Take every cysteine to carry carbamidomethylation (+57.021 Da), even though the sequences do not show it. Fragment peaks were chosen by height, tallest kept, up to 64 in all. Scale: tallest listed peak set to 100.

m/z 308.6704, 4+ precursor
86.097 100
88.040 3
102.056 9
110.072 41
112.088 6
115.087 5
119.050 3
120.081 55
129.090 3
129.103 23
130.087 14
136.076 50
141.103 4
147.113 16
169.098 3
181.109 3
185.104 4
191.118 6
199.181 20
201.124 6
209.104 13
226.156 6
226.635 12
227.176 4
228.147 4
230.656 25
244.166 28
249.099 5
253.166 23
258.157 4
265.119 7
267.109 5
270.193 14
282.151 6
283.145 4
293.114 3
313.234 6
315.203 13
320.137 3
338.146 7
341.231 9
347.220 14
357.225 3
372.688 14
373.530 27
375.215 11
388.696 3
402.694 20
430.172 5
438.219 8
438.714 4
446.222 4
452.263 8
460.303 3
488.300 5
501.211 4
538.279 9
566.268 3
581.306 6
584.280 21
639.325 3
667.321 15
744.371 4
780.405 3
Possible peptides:
1. IRAFYEHAPK (high)
Modified residues: none
Theoretical neutral mass: 1230.6509 Da
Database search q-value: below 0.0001
Protein: Complement C3 (C3, P01027)
Position in protein: 207-216
Precursor neutral mass: 1230.652 Da
Order not fixed by the main ion series: none
Labelled peaks: {"86.097": "immonium L/I", "120.081": "immonium F", "136.076": "immonium Y", "110.072": "immonium H", "244.166": "y2", "373.530": "y9^3", "253.166": "b2-NH3", "129.103": "y1-H2O", "147.113": "y1", "270.193": "b2", "372.688": "y6^2", "130.087": "y1-NH3", "315.203": "y3", "209.104": "int HA", "226.635": "y4^2", "375.215": "int RAF", "341.231": "b3", "102.056": "immonium E", "538.279": "int RAFY", "452.263": "y4", "338.146": "int EHA", "265.119": "int YE-CO", "282.151": "y5-H2O^2", "581.306": "y5", "313.234": "a3", "226.156": "y2-H2O", "112.088": "immonium R-NH3", "430.172": "int YEH", "267.109": "int EH", "249.099": "int EH-H2O", "488.300": "b4", "501.211": "int YEHA", "744.371": "y6", "446.222": "y7^2", "141.103": "int AP-CO", "228.147": "int RA", "780.405": "b6", "181.109": "int HA-CO", "320.137": "int EHA-H2O", "460.303": "a4", "169.098": "int AP", "293.114": "int YE"}

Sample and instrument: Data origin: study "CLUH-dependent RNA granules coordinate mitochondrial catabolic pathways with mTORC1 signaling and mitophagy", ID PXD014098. Organism(s): Mus musculus. Sample details: material: primary hepatocytes; genotype: liver-specific Cluh knockout. The protein sample was treated with trypsin for digestion. Recorded with HCD fragmentation (instrument: Q Exactive).